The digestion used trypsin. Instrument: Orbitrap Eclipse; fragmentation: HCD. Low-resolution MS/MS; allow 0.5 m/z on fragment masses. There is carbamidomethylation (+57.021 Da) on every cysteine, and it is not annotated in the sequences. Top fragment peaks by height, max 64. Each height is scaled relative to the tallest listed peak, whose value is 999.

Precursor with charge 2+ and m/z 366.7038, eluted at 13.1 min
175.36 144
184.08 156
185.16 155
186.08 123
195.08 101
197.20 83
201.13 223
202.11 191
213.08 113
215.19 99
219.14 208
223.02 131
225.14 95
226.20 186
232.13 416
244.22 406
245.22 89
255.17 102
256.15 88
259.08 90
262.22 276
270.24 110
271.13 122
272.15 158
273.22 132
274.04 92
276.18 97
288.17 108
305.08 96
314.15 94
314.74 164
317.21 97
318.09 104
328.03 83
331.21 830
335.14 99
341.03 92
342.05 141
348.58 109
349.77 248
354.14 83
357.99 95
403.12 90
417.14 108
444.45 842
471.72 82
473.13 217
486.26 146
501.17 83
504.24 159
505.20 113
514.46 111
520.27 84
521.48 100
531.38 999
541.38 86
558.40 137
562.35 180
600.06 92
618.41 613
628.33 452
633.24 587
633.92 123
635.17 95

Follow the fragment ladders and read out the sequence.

Precursor m/z 366.7038 at 2+ works out to 731.393 Da neutral mass.

y series | from C-terminus | start H2O + H+ (19.018):
y1 175.36: +156.34 = R
y2 232.13: +56.77 = G
y3 331.21: +99.08 = V
y4 444.45: +113.24 = L/I
y5 531.38: +86.93 = S
y6 618.41: +87.03 = S
Gap from the last y ion to MH+: 113.99 = N

b series, N-terminal residue first, counted from a proton (1.007):
b ion 501.17: +500.16 = an unread stretch
b ion 558.40: +57.23 = G
Delta mass, final b ion to full peptide (MH+ minus water): 155.99 = R

NSSLVGR is the matched peptide, and its calculated mass is 731.393 Da. The ladders do not distinguish L from I.

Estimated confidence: 99%
Fragment ions: 175.36 y1, 184.08 b2-H2O, 232.13 y2, 271.13 b3-H2O, 272.15 b3-NH3, 331.21 y3, 357.99 precursor-H2O²⁺, 444.45 y4, 501.17 b5, 531.38 y5, 558.40 b6, 618.41 y6